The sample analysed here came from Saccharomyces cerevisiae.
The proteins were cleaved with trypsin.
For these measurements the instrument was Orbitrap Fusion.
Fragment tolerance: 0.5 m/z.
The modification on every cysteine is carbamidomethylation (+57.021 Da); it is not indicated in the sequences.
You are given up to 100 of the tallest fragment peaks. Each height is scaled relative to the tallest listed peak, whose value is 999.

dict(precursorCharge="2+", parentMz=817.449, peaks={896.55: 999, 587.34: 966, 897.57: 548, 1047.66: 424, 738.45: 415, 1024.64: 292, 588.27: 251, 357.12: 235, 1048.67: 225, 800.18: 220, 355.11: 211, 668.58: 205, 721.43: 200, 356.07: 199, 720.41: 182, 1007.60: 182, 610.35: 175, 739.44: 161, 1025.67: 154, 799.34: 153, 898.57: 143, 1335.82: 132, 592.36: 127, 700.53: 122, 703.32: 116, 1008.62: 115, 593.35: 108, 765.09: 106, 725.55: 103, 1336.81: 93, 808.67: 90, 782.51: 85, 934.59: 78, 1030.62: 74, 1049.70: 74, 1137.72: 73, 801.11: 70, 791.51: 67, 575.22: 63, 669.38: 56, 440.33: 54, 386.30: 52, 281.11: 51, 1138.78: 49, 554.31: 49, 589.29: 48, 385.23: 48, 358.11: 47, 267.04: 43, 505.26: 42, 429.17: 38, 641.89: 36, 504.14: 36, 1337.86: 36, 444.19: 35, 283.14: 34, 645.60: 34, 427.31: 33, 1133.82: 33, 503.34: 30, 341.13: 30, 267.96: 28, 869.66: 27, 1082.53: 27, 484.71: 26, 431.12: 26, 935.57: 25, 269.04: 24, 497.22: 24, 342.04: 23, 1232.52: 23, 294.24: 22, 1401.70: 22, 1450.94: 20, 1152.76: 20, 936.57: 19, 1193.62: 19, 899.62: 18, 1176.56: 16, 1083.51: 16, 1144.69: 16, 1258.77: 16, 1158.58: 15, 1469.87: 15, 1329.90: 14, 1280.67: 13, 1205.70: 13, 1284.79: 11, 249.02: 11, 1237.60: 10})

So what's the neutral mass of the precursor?
1632.883 Da, from (m/z − 1.00728) × 2.

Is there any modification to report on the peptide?
None to report.

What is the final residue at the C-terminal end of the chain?
K, lysine.

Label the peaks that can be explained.
281.11,b(3)-H2O+
497.22,b(5)+
587.34,y(7)+
588.27,y(7)+ M+1
592.36,b(6)-H2O+
610.35,b(6)+
668.58,y(14)++
700.53,y(8)+
720.41,b(7)-H2O+
721.43,b(7)-NH3+
725.55,y(15)++
738.45,b(7)+
739.44,b(7)+ M+1
765.09,y(16)-H2O++
782.51,y(9)-NH3+
808.67,precursor-H2O++
896.55,y(10)+
897.57,y(10)+ M+1
934.59,b(9)+
935.57,b(9)+ M+1
1007.60,y(11)-NH3+
1008.62,y(11)-NH3+ M+1
1024.64,y(11)+
1025.67,y(11)+ M+1
1030.62,b(10)-NH3+
1047.66,b(10)+
1048.67,b(10)+ M+1
1137.72,y(12)+
1138.78,y(12)+ M+1
1144.69,b(11)+
1258.77,b(13)+
1335.82,y(14)+
1336.81,y(14)+ M+1
1469.87,b(16)-H2O+

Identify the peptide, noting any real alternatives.
- SPNPTLQPVIPGGAASK (0.99)

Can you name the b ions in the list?
b5, b6, b7, b9, b10, b11 and b13.

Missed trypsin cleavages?
The peptide contains none.

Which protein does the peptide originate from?
SWI/SNF chromatin-remodeling complex subunit SNF5 (SNF5, P18480), residues 851 to 867.